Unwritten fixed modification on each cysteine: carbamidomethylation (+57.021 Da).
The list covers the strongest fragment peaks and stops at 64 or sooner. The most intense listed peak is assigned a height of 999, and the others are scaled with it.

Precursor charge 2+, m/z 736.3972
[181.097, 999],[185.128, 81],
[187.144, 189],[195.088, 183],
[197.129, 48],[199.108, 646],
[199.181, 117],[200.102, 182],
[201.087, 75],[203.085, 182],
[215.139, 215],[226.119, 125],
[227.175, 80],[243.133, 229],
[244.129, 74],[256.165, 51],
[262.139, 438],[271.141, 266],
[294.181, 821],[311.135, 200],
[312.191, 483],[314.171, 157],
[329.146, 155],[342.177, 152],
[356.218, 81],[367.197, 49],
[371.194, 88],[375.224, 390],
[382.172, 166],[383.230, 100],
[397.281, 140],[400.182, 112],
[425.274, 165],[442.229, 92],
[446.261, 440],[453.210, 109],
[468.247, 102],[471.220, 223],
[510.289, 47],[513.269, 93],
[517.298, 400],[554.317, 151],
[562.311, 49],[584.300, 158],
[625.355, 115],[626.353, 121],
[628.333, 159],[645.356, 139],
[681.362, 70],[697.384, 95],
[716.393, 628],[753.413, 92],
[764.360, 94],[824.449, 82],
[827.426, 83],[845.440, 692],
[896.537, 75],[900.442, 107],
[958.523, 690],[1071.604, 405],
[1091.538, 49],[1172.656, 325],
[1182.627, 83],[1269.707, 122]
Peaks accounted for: 294.181 = internal PTL-H2O, 845.440 = y_8, 958.523 = y_9, 716.393 = y_7, 312.191 = internal PTL, 446.261 = y_4, 262.139 = y_2, 1071.604 = y_10, 517.298 = y_5, 375.224 = y_3, 1172.656 = y_11, 271.141 = internal AQA, 311.135 = internal EAQ-H2O, 203.085 = b_2, 425.274 = internal PTLL, 628.333 = y_6-NH3, 314.171 = internal LEA, 329.146 = internal EAQ, 342.177 = internal AQAA, 554.317 = internal PTLLE, 645.356 = y_6, 1269.707 = y_12, 626.353 = y_12-H2O^2, 625.355 = internal PTLLEA, 400.182 = internal EAQA, 442.229 = internal LEAQ, 371.194 = internal AALD, 827.426 = b_8, 356.218 = internal LLE, 244.129 = y_2-H2O, 256.165 = internal AAL
ID: AMPTLLEAQAALDK
ID confidence: secure
Formula: C64H110N16O21S
Precursor mass error: +3.1 ppm
From protein: Dynein heavy chain (LMXM_23_1310, E9AWF1)
Residues: 3399-3412
Protein's organism: Leishmania mexicana
Order not shown by the fragments: A1-M2, D13-K14

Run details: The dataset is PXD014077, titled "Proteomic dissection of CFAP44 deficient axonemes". Biological source: Leishmania mexicana MHOM/GT/2001/U1103. Conditions of this sample: strain: MHOM/GT/2001/U1103 Cas9 T7; material: flagellar skeletons (axonemes) of promastigotes; genotype: parental (Cas9 T7); extract: detergent- and salt-insoluble flagellar skeleton fraction. Protein cleavage by trypsin. Spectra from Q Exactive, fragmentation method HCD.